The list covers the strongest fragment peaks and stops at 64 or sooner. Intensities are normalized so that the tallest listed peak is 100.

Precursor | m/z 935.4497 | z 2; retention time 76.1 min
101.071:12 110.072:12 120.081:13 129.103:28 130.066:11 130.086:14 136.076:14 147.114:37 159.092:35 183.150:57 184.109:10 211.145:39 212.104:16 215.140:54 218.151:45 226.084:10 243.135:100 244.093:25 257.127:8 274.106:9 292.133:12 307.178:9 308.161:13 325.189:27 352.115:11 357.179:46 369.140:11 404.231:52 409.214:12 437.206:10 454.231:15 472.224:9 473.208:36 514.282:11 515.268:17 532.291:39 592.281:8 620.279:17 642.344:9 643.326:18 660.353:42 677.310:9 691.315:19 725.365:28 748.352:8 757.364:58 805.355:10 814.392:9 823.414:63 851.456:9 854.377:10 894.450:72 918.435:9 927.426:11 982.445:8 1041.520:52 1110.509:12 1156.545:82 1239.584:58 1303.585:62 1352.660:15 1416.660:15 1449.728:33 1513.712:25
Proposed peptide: IENPLM[+15.9949]DFAYQQWAK
ID confidence: 0.99
Competing matches: none found
Modifications: oxidation on M6
Chemical formula: C86H124N20O25S
Monoisotopic mass: 1868.8767 Da
Error: +4.3 ppm
Intensity explained: 87%
Backbone bonds with an ion: 13 of 14
Source protein: 2-methoxy-6-polyprenyl-1,4-benzoquinol methylase, mitochondrial (COQ5, P49017)
Protein positions: 231-245
Taxon: Saccharomyces cerevisiae
Peaks accounted for:
101.071	immonium Q
120.081	immonium F
129.103	y1-H2O
130.086	y1-NH3
136.076	immonium Y
147.114	y1
159.092	immonium W
183.150	internal PL-CO
184.109	internal NP-CO
211.145	internal PL
212.104	internal NP
215.140	a2
218.151	y2
226.084	internal EN-H2O
243.135	b2
244.093	internal EN
257.127	internal QQ
325.189	internal NPL
357.179	b3
404.231	y3
437.206	b4-NH3
454.231	b4
472.224	internal NPLM[+15.9949]
473.208	internal PLM[+15.9949]D
514.282	y4-H2O
515.268	y4-NH3
532.291	y4
620.279	internal PLM[+15.9949]DF
643.326	y5-NH3
660.353	y5
691.315	internal PLM[+15.9949]DFA
725.365	y12-CH4SO++
748.352	y12-H2O++
757.364	y12++
814.392	y13++
823.414	y6
894.450	y7
1041.520	y8
1156.545	y9
1239.584	y10-CH4SO
1303.585	y10
1416.660	y11
1449.728	y12-CH4SO
1513.712	y12

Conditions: The origin of the sample is Saccharomyces cerevisiae. Sample details: material: mitochondria; genotype: fmp40 deletion; method: Orbitrap Exploris 480, DDA positive mode. Peptides were produced with trypsin as the protease. How were the ions fragmented? By HCD.